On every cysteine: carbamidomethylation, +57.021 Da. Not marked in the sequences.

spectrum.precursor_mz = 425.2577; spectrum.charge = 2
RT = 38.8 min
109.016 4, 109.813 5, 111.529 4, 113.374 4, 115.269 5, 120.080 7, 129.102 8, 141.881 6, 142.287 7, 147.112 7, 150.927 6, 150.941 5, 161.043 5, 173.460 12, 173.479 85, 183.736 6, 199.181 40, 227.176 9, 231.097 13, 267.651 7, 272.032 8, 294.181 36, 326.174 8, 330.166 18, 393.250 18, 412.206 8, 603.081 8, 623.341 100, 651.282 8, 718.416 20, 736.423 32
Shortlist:
* LLTEVFK: 95%
Theoretical neutral mass: 848.5008 Da; Matched intensity: 60%; Cleavages seen: 5 of 6; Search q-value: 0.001; Order not fixed by the main ion series: T3-E4
Assignments: 120.08 -> immonium F | 129.10 -> y1-H2O+ | 147.11 -> y1+ | 199.18 -> a2+ | 227.18 -> b2+ | 231.10 -> internal TE | 294.18 -> y2+ | 330.17 -> internal TEV | 393.25 -> y3+ | 623.34 -> y5+ | 718.42 -> y6-H2O+ | 736.42 -> y6+

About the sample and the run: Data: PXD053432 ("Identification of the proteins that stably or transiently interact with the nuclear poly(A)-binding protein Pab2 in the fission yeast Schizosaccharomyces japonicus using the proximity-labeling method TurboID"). The sample was sourced from Schizosaccharomyces japonicus. The study asks which proteins stably or transiently associate with the nuclear poly(A)-binding protein Pab2 in fission yeast Schizosaccharomyces japonicus, as part of work on Pab2's role in centromeric heterochromatin. Biotinylated proteins from a strain expressing Pab2-TurboID were compared with those from the untagged parental strain. Conditions of this sample: material: vegetative cells; genotype: parental strain (untagged); treatment: no bait (parental control); extract: streptavidin enrichment of biotinylated proteins. Digestion enzyme: trypsin. The spectra come from Orbitrap Fusion, and fragmentation was by HCD.